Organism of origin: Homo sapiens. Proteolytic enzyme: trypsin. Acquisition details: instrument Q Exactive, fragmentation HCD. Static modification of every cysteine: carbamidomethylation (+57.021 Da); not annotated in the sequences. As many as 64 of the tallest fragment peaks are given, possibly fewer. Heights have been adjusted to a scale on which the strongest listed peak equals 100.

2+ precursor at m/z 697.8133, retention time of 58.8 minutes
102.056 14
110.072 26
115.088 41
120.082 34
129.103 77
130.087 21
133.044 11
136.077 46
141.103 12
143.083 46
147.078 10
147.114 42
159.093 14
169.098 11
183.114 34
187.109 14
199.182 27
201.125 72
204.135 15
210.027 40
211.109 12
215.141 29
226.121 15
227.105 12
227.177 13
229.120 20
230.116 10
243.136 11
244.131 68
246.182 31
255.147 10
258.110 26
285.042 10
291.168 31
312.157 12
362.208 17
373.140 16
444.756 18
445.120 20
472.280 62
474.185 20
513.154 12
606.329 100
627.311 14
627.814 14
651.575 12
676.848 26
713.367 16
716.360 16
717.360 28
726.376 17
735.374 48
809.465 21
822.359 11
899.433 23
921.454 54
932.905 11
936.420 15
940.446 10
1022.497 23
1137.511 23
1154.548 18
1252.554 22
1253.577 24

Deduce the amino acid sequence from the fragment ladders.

The precursor, m/z 697.8133 with charge state 2+, has neutral mass 1393.612 Da.

Series: y; read from: C-terminus; start: water plus a proton (19.018):
y1 147.114: +128.096 = K
y2 204.135: +57.021 = G
y3 291.168: +87.033 = S
y4 362.208: +71.040 = A
y6 606.329: +244.121 = a gap (could be F + P, or L/I + M, in either order)
y7 735.374: +129.045 = E
y8 921.454: +186.080 = W
y9 1022.497: +101.043 = T
y11 1252.554: +230.057 = a gap consistent with D + D
How far from the last y ion to MH+? 142.07 = a gap consistent with A + A

Take a proton (1.007) as the start and read the b series from the N-terminus:
b2 143.083: +142.076 = a gap consistent with A + A
b3 258.110: +115.027 = D
b4 373.140: +115.030 = D
b5 474.185: +101.045 = T

Putting the steps together: {142.076}DDTWE{244.121}ASGK. This is not a full sequence.

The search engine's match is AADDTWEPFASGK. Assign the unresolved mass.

142.076: AA, 142.074 by calculation
244.121: PF, 244.121 by calculation
Total: 1393.615 Da calculated, 1393.612 Da from the precursor.

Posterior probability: 99%
Peak labels: 102.06: imm E; 115.09: a2; 120.08: imm F; 129.10: y1-H2O; 130.09: y1-NH3; 143.08: b2; 147.11: y1; 159.09: imm W; 187.11: y2-NH3; 204.14: y2; 230.12: a3; 258.11: b3; 291.17: y3; 362.21: y4; 373.14: b4; 474.19: b5; 606.33: y6; 717.36: y7-H2O; 735.37: y7; 921.45: y8; 1022.50: y9; 1252.55: y11